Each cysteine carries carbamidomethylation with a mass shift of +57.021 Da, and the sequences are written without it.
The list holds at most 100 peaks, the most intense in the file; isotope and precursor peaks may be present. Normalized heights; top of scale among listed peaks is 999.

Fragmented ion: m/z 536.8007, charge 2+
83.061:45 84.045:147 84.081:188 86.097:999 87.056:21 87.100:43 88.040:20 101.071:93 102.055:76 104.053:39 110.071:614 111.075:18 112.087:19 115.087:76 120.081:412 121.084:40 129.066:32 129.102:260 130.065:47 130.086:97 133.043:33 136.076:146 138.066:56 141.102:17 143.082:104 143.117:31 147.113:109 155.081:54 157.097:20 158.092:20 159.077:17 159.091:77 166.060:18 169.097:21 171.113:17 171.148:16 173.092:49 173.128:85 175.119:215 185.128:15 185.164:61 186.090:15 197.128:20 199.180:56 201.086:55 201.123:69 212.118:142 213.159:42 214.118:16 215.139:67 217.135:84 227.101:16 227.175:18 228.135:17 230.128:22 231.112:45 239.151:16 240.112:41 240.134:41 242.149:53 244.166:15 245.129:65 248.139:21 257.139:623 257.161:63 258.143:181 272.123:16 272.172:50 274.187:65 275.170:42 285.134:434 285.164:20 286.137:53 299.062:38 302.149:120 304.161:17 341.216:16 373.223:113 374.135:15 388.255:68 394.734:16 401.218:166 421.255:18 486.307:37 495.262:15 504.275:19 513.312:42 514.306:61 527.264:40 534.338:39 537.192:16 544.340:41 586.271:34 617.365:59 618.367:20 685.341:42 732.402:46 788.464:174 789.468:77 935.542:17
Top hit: HFPFGVIQK
Probability: 99%
Lower-ranked matches: none found
PTMs: none
Calculated mass: 1071.5866 Da
Mass error: +0.3 ppm
Share of listed intensity explained: 65%
Backbone bonds with an ion: 7 of 8
Order taken from the database: P3-F4
Assigned peaks: imm(L/I) 86.10; a2 257.14; imm(H) 110.07; b2 285.13; imm(F) 120.08; y1-H2O 129.10; imm(K-NH3) 84.08; a2 iso1 258.14; y7 788.46; internal PFGV 401.22; imm(Q-NH3) 84.05; internal PFG 302.15; y1 147.11; y1-NH3 130.09; imm(Q) 101.07; y7 iso1 789.47; y3 388.26; internal FP 245.13; y2-H2O 257.16; internal VI-CO 185.16; internal IQ 242.15; b2 iso1 286.14; imm(L/I) iso1 87.10; b6 685.34; y2 275.17; internal VI 213.16; y5 544.34; imm(F) iso1 121.08; b5 586.27; internal GV 157.10; imm(H) iso1 111.08; y8 935.54; internal VIQ 341.22; y7 2+ 394.73; y4 2+ 244.17

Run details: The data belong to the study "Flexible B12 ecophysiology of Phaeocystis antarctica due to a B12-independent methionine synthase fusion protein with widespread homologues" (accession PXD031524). Material from Phaeocystis antarctica was analysed. Protein cleavage by trypsin. Acquisition instrument: Q Exactive.